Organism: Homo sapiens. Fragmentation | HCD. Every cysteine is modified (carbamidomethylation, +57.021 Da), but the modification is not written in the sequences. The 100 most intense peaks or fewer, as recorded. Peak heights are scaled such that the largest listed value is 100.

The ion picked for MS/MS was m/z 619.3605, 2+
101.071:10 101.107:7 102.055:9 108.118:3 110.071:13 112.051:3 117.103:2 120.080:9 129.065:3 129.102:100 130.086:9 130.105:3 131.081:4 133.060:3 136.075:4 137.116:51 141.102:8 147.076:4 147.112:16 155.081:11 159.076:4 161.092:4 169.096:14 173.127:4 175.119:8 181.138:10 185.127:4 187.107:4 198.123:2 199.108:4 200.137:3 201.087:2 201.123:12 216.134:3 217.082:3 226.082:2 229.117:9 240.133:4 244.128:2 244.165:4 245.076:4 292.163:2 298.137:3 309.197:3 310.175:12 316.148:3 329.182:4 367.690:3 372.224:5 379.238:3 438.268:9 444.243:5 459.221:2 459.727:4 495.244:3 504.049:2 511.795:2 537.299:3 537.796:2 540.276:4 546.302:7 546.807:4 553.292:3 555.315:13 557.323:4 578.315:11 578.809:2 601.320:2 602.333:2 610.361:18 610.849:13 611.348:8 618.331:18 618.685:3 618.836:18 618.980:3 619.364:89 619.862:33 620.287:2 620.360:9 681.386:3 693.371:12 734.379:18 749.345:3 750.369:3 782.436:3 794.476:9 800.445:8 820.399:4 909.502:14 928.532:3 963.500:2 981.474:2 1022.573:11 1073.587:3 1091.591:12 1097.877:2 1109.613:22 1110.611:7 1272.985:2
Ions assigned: 147.112 [y1]; 310.175 [y2]; 438.268 [y3]; 553.292 [y4]; 681.386 [y5]; 794.476 [y6]; 909.502 [y7]; 1022.573 [y8]; 511.795 [y8++]; 1109.613 [y9]; 555.315 [y9++]; 216.134 [b2]; 444.243 [b4]; 557.323 [b5]; 800.445 [b7]; 928.532 [b8]; 1091.591 [b9]; 546.302 [b9++]; 129.102 [y1-H2O]; 130.086 [y1-NH3]; 292.163 [y2-H2O]; 198.123 [b2-H2O]; 199.108 [b2-NH3]; 782.436 [b7-H2O]; 1073.587 [b9-H2O]; 537.299 [b9-H2O++]; 101.107 [a1]; 610.361 [parent-H2O++]; 610.849 [parent-NH3++]; 298.137 [internal SID-H2O]; 316.148 [internal SID]; 372.224 [internal KDK]; 136.075 [imm Y]; 130.105 [y1-H2O M+1]; 537.796 [b9-H2O++ M+1]; 546.807 [b9++ M+1]; 611.348 [parent-NH3++ M+1]; 1110.611 [y9 M+1]
ID: KSIDLKDKYK
Probability correct: 0.99
Other candidates: nothing close
Mods: none
Elemental formula: C56H96N14O17
Explained intensity: 42%
Backbone bonds with an ion: 9 of 9
Stretches of unproven order: none